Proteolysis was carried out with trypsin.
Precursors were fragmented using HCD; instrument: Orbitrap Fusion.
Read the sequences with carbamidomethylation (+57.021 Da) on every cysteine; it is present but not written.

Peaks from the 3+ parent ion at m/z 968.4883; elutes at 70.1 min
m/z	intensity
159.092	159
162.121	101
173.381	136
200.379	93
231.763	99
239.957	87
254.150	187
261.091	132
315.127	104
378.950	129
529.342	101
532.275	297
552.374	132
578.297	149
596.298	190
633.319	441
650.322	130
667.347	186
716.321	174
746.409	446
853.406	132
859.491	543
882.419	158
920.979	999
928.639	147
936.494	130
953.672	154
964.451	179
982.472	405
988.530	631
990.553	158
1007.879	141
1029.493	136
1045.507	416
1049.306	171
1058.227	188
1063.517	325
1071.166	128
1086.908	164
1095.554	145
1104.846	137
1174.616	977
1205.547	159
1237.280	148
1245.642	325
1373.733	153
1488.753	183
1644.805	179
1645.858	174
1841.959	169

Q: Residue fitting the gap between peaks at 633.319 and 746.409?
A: The distance between the peaks is 113.090, which fits the residue mass of leucine or isoleucine (L/I), 113.084.

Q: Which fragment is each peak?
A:
532.275 → y4
633.319 → y5
746.409 → y6
859.491 → y7
988.530 → y8
1174.616 → y9
1245.642 → y10
1373.733 → y11
1488.753 → y12
1644.805 → y14
920.979 → y16(2+)
261.091 → b2
716.321 → b6
964.451 → b8
1063.517 → b9
1045.507 → b9-H2O
254.150 → int PVG
159.092 → W immonium

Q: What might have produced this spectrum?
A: MEIVNEFTVPVGVDQAWEILTDLER [confident, 99%]

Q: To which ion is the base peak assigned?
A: The peak at m/z 920.979 is assigned to y16(2+), which represents the last 16 residues (PVGVDQAWEILTDLER), charge 2+.

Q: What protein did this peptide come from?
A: Carbon monoxide dehydrogenase subunit G (CoxG) (FEAC_06330, A0A0D8FX17), residues 1 to 25.

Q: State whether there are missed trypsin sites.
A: None present.